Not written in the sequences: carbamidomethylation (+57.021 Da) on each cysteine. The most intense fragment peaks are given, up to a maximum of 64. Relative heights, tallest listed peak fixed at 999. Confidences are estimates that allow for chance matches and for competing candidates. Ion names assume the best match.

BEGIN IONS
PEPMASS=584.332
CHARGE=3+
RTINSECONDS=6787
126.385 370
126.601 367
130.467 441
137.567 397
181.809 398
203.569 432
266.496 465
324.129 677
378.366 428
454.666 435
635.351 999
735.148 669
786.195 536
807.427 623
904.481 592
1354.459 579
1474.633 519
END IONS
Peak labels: 807.43: y7 | 904.48: y8 | 324.13: b3 | 635.35: b6
Putative peptide: GHEVLVLVPESSLLMK
Confidence: highly likely, 90%
Calculated mass: 1749.9699 Da | Share of listed intensity explained: 32% | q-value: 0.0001 | Protein match: UDP-glucuronosyltransferase (UGT1A1, A0A671XNX3) | Neutral mass: 1749.974 Da

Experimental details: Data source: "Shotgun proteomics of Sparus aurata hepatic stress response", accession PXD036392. Sample organism: Sparus aurata. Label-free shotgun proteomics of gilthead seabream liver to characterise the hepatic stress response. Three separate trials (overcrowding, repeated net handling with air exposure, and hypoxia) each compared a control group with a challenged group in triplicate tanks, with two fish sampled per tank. Experimental condition: material: liver; trial: overcrowding; time: 54 days. The proteins had been digested by trypsin. Acquired on Q Exactive.